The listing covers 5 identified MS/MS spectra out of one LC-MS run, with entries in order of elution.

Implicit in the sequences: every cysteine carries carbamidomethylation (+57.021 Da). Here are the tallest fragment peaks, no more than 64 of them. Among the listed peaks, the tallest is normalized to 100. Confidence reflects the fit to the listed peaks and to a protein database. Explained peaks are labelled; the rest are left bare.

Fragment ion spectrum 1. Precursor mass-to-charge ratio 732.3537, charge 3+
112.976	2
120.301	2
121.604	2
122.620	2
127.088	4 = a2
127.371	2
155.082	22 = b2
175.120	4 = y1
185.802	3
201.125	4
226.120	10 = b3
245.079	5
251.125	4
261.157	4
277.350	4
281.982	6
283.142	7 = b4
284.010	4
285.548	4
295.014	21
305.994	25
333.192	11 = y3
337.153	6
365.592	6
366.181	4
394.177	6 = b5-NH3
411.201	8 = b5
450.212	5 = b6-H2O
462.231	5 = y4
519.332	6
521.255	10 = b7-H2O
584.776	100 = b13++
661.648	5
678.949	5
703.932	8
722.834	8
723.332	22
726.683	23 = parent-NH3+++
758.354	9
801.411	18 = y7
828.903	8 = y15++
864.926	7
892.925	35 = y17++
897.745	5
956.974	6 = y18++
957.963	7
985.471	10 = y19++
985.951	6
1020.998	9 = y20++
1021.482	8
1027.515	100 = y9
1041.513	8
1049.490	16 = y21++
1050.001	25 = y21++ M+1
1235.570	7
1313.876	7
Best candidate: PGAGQGASSSRPDPEPLEEGTR
Estimated probability: 0.99
Other candidates: none

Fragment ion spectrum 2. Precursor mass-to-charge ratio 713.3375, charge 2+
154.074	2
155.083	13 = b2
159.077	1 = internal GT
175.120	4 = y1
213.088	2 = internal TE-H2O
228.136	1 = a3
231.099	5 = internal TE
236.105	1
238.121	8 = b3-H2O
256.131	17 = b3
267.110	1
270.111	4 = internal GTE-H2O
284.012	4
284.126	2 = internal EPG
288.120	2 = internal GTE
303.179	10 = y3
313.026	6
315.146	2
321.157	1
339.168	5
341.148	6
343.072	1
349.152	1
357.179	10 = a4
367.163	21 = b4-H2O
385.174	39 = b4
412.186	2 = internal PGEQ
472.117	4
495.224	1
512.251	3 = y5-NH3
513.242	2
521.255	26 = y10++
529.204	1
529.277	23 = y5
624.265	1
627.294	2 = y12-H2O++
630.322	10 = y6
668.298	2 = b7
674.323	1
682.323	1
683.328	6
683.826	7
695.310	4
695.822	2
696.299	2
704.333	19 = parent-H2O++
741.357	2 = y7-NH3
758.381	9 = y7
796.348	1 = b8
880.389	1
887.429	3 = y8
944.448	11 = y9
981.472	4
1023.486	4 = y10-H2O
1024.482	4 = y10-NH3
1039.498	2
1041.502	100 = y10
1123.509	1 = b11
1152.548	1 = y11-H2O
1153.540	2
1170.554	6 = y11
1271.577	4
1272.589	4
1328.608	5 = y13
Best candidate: PGTEPGEQTPEGAR
Estimated probability: 0.99
Other candidates: none

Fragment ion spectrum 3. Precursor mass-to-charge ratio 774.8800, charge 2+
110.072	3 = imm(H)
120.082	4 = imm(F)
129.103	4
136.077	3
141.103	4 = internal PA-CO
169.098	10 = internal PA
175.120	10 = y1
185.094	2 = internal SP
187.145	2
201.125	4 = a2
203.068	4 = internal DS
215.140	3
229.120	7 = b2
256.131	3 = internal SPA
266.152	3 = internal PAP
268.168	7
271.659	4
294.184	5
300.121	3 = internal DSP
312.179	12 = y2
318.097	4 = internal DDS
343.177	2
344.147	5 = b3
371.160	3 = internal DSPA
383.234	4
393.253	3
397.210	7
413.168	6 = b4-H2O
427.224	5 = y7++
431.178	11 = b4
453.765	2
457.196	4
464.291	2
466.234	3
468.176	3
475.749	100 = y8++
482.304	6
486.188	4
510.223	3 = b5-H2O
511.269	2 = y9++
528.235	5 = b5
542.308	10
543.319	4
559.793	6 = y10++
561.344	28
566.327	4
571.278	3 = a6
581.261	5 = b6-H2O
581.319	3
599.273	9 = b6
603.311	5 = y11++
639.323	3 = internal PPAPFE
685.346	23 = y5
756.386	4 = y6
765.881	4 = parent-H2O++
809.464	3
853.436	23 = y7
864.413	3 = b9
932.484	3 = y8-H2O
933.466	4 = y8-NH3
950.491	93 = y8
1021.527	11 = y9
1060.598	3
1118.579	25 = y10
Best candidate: LDDSPAPPAPFEHR
Estimated probability: 0.99
Other candidates: none

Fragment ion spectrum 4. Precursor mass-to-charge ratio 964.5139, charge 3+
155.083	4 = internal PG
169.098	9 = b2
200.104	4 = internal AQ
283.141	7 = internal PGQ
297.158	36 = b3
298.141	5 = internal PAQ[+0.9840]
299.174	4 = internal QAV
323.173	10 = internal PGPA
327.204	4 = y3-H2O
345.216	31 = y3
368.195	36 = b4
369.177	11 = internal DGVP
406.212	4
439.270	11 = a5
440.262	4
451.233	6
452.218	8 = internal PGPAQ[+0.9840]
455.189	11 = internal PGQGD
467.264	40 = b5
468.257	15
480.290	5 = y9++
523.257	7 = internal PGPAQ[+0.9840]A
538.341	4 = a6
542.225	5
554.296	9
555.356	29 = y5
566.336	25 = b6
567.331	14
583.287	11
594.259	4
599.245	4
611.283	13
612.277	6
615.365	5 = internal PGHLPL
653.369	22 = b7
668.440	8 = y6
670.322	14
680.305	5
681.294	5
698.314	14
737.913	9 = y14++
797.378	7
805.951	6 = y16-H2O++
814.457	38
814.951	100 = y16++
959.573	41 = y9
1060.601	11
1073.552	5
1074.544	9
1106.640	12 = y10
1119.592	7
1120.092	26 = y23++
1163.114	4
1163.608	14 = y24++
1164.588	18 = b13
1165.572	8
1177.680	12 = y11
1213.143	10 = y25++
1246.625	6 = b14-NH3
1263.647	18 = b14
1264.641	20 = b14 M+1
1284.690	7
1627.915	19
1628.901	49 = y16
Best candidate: PAQAVVSPGQGDGVPGPAQ[+0.9840]AFPGHLPLPTK
Estimated probability: 0.90
Other candidates: none

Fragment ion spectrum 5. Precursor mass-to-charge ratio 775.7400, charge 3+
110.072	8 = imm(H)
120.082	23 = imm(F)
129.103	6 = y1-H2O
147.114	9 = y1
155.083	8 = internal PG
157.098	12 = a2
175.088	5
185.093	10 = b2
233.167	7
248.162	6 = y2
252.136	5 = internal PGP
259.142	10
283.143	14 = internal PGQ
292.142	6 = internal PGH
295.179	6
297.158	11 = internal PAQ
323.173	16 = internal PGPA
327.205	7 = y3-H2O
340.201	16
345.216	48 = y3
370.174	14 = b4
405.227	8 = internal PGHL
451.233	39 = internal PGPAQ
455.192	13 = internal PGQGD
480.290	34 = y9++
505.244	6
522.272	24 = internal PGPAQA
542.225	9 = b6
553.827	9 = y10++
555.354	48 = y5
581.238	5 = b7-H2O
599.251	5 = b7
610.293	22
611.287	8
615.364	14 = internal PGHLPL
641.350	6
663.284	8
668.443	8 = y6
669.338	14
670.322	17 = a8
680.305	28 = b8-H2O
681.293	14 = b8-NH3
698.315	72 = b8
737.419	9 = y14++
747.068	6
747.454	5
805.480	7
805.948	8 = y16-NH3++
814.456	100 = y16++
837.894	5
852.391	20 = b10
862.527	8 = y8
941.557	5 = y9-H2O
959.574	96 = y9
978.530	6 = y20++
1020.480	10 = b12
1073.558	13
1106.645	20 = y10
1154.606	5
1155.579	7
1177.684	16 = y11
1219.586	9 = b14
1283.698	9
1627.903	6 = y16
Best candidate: SPGQGDGVPGPAQAFPGHLPLPTK
Estimated probability: 0.98
Other candidates: none

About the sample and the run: Source species: Homo sapiens. The peptide ions were fragmented by HCD.